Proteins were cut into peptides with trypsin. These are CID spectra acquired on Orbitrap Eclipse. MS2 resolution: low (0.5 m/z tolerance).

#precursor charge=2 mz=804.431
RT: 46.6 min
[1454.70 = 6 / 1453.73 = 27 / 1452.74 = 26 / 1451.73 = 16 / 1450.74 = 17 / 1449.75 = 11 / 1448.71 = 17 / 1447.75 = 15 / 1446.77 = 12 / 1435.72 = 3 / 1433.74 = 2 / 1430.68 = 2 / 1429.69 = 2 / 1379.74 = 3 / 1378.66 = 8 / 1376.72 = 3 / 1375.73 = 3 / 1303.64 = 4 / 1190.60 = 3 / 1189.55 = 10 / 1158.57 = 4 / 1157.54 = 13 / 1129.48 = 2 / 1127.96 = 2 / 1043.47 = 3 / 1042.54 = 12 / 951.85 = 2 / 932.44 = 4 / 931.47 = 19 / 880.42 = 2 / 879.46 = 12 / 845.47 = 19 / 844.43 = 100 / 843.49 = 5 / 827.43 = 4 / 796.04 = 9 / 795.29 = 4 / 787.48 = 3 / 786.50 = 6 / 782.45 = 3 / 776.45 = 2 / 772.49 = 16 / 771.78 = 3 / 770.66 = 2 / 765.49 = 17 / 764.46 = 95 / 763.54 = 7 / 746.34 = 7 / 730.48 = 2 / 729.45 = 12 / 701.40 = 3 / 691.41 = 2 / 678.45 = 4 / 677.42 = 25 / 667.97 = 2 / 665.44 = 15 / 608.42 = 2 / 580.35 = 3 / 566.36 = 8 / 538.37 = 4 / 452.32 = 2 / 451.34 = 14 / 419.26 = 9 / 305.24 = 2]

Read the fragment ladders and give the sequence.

Neutral precursor mass: 1606.847 Da, from m/z 804.431 at charge 2+.

In the y series, reading runs from the C-terminus and begins at water plus a proton (19.018):
y1 451.34: +432.32 = K(+304.21)
y2 580.35: +129.01 = E
y3 677.42: +97.07 = P
y4 764.46: +87.04 = S
y5 879.46: +115.00 = D
y6 1042.54: +163.08 = Y
y7 1189.55: +147.01 = F
End of the y ladder to MH+: 418.30 = N with the terminal +304.21

b ladder, starting at 1.007 for a proton, read from the N-terminus:
b1 419.26: +418.25 = N with the terminal +304.21
b2 566.36: +147.10 = F
b3 729.45: +163.09 = Y
b4 844.43: +114.98 = D
b5 931.47: +87.04 = S
b7 1157.54: +226.07 = a mass that would fit E + P, or L/I + L/I
Difference between MH+ less water and the last b ion: 432.30 = K(+304.21)

It matches (+304.21)-NFYDSPEK(+304.21), which is 1606.849 Da by calculation.

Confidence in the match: 99%
Annotation: b1 419.26, y1 451.34, y1 M+1 452.32, a2 538.37, b2 566.36, y2 580.35, y3 677.42, y3 M+1 678.45, a3 701.40, b3 729.45, b3 M+1 730.48, y4 764.46, y4 M+1 765.49, b4-NH3 827.43, b4 844.43, b4 M+1 845.47, y5 879.46, y5 M+1 880.42, b5 931.47, b5 M+1 932.44, y6 1042.54, y6 M+1 1043.47, b7 1157.54, b7 M+1 1158.57, y7 1189.55, y7 M+1 1190.60